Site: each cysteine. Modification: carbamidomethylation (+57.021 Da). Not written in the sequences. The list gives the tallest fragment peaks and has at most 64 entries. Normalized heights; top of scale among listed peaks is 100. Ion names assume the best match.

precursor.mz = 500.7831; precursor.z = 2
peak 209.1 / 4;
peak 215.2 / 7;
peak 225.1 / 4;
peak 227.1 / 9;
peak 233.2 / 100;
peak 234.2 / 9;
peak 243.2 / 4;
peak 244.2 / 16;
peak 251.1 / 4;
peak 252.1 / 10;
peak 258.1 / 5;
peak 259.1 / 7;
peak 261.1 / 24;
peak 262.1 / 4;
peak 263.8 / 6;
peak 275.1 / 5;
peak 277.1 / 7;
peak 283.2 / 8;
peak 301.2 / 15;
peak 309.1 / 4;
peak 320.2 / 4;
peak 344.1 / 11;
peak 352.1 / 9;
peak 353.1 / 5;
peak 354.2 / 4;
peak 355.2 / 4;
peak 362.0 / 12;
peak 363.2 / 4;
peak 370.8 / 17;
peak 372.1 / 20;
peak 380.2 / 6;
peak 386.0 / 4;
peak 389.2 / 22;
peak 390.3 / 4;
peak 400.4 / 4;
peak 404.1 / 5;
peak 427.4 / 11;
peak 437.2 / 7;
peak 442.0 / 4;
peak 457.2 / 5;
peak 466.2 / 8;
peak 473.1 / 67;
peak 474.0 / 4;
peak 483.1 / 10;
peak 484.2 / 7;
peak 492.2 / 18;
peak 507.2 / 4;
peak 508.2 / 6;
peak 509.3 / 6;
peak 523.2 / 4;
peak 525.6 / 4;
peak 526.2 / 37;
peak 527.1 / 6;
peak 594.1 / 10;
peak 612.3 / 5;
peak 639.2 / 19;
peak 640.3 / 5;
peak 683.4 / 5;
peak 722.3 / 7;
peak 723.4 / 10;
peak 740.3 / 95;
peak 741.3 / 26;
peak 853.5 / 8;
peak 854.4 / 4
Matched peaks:
y3 275.1
y4 389.2
y5 526.2
y6 639.2
y7 740.3
y7^2+ 370.8
y8 853.5
y8^2+ 427.4
b2 261.1
b3 362.0
b5 612.3
b8 854.4
y3-17 258.1
y4-17 372.1
y5-18 508.2
y7-18 722.3
b3-18 344.1
b4-18 457.2
a2 233.2
y4 13C 390.3
y5 13C 527.1
y6 13C 640.3
y7 13C 741.3
Call: FITLHNGAK
Probability correct: 0.99
Formula: C46H73N13O12
Calculated mass: 999.5502 Da
Precursor error: +1.5 ppm
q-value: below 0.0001
Protein: SPbeta prophage-derived uncharacterized protein YokH (yokH, O31999)
Taxon: Bacillus subtilis
Measured neutral mass: 999.552 Da

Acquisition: The analysed material came from Bacillus subtilis subsp. subtilis NCIB 3610 = ATCC 6051 = DSM 10. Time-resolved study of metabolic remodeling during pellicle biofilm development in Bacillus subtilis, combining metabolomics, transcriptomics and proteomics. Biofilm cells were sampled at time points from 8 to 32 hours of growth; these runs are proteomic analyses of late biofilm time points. Sample conditions: strain: NCIB 3610; material: pellicle biofilm cells; time: 32 h. Protein cleavage by trypsin. The fragmentation method was HCD. The fragment scans are low resolution (about ±0.5 m/z).